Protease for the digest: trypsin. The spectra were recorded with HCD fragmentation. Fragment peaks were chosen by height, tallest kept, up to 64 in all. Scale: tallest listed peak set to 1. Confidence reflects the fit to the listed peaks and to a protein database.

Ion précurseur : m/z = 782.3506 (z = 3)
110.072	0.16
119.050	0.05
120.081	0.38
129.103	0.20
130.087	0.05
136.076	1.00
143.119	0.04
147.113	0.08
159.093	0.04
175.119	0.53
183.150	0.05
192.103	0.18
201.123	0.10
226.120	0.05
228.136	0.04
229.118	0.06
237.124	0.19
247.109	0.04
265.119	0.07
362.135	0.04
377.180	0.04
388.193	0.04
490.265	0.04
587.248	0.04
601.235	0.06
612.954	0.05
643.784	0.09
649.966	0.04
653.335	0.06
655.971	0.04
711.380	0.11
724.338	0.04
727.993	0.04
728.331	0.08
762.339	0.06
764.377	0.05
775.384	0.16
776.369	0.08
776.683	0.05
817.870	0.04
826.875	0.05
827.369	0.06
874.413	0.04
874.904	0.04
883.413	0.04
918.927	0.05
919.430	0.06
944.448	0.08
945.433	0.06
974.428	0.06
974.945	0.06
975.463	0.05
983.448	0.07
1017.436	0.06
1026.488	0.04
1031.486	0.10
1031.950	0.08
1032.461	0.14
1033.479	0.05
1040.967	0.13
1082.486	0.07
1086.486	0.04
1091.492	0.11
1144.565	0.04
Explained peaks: 136.08 = imm. Y, 175.12 = y1, 237.12 = a2, 1032.46 = y18-NH3^2, 1040.97 = y18^2, 1091.49 = y19^2, 1031.49 = y8, 201.12 = internal LS, 1031.95 = y18-H2O^2, 944.45 = y7, 728.33 = y19^3+i, 265.12 = b2, 983.45 = y17^2, 1082.49 = y19-H2O^2, 919.43 = y16^2+i, 974.95 = y17-NH3^2, 653.34 = y5, 776.68 = parent-NH3^3, 918.93 = y16^2, 826.88 = y14^2, 377.18 = y3, 874.90 = y15-NH3^2, 727.99 = y19^3, 1144.57 = y9, 883.41 = y15^2, 874.41 = y15-H2O^2, 817.87 = y14-H2O^2, 655.97 = y17^3, 490.27 = y4, 247.11 = b2-H2O, 362.14 = b3-H2O
Peptide call: YTDEALEAAAQLSYQYISDR + a potassium ion in place of a proton (+37.956 Da) (site open)
Conf.: fairly high, 90%
Also possible: none